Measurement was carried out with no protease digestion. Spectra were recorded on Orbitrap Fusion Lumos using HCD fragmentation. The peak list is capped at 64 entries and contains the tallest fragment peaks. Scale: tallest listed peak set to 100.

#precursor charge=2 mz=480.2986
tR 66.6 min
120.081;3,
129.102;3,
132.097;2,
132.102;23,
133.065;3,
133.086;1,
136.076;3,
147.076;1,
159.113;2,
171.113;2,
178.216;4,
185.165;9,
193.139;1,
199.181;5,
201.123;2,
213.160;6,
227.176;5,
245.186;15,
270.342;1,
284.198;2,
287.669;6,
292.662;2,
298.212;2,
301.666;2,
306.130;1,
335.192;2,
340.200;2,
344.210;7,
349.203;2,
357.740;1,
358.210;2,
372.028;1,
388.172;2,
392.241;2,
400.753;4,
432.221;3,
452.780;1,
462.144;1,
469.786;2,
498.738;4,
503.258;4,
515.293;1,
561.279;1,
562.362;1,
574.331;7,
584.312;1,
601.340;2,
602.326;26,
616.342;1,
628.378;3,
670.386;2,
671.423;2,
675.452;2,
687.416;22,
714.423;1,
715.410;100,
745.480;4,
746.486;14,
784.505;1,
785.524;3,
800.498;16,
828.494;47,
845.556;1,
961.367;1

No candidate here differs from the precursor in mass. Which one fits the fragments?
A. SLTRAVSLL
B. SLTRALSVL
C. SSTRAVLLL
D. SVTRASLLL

C.

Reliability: very strong
Peak assignments: 132.102 (y1); 147.076 (a2); 171.113 (internal AV); 185.165 (internal VL-CO); 213.160 (internal VL); 227.176 (y2-H2O); 245.186 (y2); 284.198 (internal AVL); 292.662 (b6-H2O++); 301.666 (b6++); 349.203 (b7-H2O++); 358.210 (b7++); 432.221 (b4); 503.258 (b5); 574.331 (a6); 584.312 (b6-H2O); 602.326 (b6); 687.416 (a7); 715.410 (b7); 785.524 (y7); 800.498 (a8); 828.494 (b8)